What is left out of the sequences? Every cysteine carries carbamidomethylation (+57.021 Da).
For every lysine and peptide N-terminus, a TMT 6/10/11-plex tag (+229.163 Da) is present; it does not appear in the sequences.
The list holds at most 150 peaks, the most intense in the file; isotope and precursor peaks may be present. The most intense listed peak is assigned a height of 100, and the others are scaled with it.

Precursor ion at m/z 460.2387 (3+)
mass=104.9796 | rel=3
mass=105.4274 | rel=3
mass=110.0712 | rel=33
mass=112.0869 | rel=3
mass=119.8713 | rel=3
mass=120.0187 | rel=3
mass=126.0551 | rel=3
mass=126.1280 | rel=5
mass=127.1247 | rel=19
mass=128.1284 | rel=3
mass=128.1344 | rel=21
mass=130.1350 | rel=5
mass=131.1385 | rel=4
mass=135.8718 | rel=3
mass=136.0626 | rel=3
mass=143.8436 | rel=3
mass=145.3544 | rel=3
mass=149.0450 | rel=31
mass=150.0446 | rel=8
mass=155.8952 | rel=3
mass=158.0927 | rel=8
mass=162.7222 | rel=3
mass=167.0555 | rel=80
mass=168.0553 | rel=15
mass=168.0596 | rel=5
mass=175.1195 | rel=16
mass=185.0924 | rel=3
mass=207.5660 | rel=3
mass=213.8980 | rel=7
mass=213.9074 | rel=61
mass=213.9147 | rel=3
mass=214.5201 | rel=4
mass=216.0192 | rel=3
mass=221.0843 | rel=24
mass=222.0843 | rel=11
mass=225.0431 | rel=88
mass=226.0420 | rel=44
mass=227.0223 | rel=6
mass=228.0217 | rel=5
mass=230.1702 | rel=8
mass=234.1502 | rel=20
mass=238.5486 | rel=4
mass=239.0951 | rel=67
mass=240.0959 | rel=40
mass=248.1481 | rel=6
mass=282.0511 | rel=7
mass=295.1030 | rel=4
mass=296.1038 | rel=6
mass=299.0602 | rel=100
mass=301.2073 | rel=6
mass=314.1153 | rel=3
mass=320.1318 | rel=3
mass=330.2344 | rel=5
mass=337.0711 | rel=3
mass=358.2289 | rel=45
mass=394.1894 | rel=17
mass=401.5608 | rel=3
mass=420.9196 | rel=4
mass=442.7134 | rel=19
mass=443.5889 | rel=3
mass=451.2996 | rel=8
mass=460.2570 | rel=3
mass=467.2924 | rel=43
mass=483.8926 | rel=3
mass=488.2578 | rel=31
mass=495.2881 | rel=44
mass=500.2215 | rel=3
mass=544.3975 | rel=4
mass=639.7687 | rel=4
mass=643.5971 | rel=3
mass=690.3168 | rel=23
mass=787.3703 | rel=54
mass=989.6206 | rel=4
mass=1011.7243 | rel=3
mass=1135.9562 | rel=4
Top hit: AGHPPSDGQQR
Confidence: confident, 99%
Modifications: only the fixed ones
Formula: C54[13C]4H92N19[15N]O19
Share of listed intensity explained: 36%
Bonds covered: 7 of 10
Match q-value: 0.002
Source protein: AF4/FMR2 family member 3 (AFF3, P51826)
Protein's organism: Homo sapiens
Observed mass: 1377.694 Da
Residues the ladder does not order: S6-D7, G8-Q10
Labelled peaks: immonium H 110.07, immonium R-NH3 112.09, reporter 126.13, reporter 127.12, reporter 128.13, reporter 128.13, reporter 130.14, reporter 131.14, y1-NH3 158.09, y1 175.12, tag ion 230.17, b3++ 248.15, b1 301.21, a2 330.23, b2 358.23, y7++ 394.19, y8++ 442.71, a3 467.29, y4 488.26, b3 495.29, y6 690.32, y7 787.37

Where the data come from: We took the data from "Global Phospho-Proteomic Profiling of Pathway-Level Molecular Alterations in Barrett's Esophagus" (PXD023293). Source organism: Homo sapiens. Experimental condition: material: esophageal biopsy; multiplexed: Barrett's esophagus, paired adjacent normal and non-Barrett's control biopsies. Cleaved with trypsin. Instrument: Q Exactive HF-X. These are deconvoluted peaks, so an ion of higher charge, the precursor included, can appear at its 1+ m/z.